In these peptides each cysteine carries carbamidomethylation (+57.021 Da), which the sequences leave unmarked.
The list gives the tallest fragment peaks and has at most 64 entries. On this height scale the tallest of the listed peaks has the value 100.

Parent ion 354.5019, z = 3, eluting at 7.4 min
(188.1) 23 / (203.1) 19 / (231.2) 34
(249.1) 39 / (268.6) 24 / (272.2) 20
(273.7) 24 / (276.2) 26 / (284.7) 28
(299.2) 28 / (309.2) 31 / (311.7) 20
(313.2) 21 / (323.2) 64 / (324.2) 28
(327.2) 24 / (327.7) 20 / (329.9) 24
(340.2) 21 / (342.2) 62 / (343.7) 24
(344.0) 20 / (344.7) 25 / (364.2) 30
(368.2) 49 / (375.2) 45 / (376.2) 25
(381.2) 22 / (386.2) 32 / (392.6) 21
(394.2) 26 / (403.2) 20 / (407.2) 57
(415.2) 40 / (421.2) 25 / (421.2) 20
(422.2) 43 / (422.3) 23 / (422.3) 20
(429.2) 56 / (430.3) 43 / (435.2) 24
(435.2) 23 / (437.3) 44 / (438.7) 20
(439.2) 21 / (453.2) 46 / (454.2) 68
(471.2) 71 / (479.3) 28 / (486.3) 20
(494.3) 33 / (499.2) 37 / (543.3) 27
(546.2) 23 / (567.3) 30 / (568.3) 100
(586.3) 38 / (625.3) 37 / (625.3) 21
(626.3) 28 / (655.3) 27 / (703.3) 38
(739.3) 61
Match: GKHNGPEHW (prob. 0.99)
Modifications: none; Monoisotopic mass: 1060.4839 Da; Error: -0.0 ppm; Matched intensity: 28%; Order not shown by the fragments: G1-K2
Ions assigned: y4²⁺ 284.7, y5²⁺ 313.2, b3 323.2, y2 342.2, b8²⁺ 429.2, b4 437.3, y7²⁺ 438.7, y3 471.2, b5 494.3, y4 568.3, y5 625.3, y6 739.3

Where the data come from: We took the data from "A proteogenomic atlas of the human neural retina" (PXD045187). The biological source of the sample is Homo sapiens. Recorded for this sample: material: neural retina; clinical group: healthy (no visual impairment). Proteolysis: chymotrypsin. Data were collected on timsTOF Pro 2. Fragment masses are of low resolution, good to about 0.5 m/z.